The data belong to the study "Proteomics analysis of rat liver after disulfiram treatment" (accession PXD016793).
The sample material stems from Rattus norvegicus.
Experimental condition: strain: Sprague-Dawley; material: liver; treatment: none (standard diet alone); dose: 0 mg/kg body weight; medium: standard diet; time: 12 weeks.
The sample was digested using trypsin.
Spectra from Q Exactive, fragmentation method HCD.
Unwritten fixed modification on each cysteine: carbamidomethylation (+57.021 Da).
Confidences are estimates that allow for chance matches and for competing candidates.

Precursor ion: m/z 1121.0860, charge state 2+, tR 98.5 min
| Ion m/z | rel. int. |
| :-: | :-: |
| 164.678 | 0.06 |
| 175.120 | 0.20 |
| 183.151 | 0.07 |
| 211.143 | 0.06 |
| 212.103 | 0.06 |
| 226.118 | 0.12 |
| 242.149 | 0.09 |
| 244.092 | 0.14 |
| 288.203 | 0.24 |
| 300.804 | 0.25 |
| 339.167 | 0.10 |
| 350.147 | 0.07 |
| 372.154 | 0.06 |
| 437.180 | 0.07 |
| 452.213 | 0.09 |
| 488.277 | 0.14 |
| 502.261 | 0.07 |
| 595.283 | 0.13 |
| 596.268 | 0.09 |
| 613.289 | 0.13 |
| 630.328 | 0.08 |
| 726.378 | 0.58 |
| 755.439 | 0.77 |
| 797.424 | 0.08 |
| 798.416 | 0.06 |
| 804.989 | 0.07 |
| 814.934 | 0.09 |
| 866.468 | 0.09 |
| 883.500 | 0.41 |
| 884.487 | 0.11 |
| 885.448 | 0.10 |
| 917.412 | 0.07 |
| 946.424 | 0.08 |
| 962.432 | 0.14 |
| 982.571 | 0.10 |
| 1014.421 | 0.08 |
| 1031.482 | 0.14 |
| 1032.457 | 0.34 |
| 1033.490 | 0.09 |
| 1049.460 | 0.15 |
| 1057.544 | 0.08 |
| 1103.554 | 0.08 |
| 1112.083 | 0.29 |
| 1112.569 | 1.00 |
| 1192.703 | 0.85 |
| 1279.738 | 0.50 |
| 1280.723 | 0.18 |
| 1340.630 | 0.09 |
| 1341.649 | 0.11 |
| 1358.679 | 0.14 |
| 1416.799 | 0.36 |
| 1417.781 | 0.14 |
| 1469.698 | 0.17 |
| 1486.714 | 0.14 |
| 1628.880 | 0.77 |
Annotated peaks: y_1 +R = 175.120, y_2 +L = 288.203, y_4 +AE = 488.277, y_7 +PGL = 755.439, y_8 +Q = 883.500, y_9 +V = 982.571, y_11 +PL = 1192.703, y_12 +S = 1279.738, y_13 +H = 1416.799, y_15 +PD = 1628.880, y_15++ = 814.934, b_2 +QL = 242.149, b_5 +NEQ = 613.289, b_8 +PDH = 962.432, b_9 +S = 1049.460, b_12 +PLV = 1358.679, b_13 +Q = 1486.714, y_8-NH3 = 866.468, b_3-NH3 = 339.167, b_5-H2O = 595.283, b_5-NH3 = 596.268, b_9-NH3 = 1032.457, b_12-NH3 = 1341.649, b_13-NH3 = 1469.698, parent-H2O++ = 1112.083, parent-NH3++ = 1112.569, internal PL-CO = 183.151, internal PL = 211.143, internal QP = 226.118, internal NE = 244.092, internal PDH = 350.147, internal NEQ = 372.154, internal PDHS = 437.180
Candidate: QLNEQPDHSPLVQPGLAELR
Posterior probability: 99%
Chemical formula: C97H157N29O32 | Calculated mass: 2240.1549 Da | Precursor error: +1.1 ppm | Matched intensity: 75% | Protein: Alpha-tocopherol transfer protein (Ttpa, P41034) | Residues: 13-32 | Organism: Rattus norvegicus | Order not shown by the fragments: Q1-L2, N3-Q5, P6-D7, P10-L11, P14-L16, A17-E18